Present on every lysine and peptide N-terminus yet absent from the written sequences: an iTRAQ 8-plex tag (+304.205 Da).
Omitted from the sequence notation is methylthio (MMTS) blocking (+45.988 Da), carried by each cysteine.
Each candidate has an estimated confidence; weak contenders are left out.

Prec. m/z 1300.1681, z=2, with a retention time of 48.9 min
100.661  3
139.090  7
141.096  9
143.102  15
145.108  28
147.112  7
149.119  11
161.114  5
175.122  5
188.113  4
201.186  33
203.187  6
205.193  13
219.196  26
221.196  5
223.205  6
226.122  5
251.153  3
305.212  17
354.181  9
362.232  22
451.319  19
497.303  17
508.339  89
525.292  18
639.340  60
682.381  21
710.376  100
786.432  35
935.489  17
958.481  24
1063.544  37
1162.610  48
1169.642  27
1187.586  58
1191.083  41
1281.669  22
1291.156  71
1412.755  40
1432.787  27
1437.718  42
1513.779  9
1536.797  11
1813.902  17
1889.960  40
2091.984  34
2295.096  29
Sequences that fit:
1) GYNAPQQVHITQGDYDGK (confidence 0.99)
Modifications: only the fixed ones; Molecular formula: C100[13C]14H175N31[15N]2O36; Theoretical neutral mass: 2598.3288 Da; Precursor mass error: -2.7 ppm; Cleavages seen: 13 of 17; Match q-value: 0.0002; Order not fixed by the main ion series: P5-Q6, H9-I10, G13-D14, Y15-D16
Fragment annotation:
b4: 710.376
y2: 508.339
parent-H2O++: 1291.156
b3: 639.340
y8: 1187.586
b8: 1162.610
y10: 1437.718
y14: 1889.960
b10: 1412.755
b7: 1063.544
y4: 786.432
b16: 2091.984
y6: 958.481
b1: 362.232
b9-H2O: 1281.669
a4: 682.381
y1: 451.319
b2: 525.292
tag ion: 305.212
b6: 935.489
b14: 1813.902
a2: 497.303
y11: 1536.797
b11: 1513.779

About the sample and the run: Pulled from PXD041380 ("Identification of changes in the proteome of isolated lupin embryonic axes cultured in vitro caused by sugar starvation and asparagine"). The study's record names Lupinus albus and Lupinus mutabilis. Recorded for this sample: material: embryonic axes; time: 96 h in vitro culture; medium: Heller medium. The proteins underwent trypsin digestion. Instrument | Q Exactive.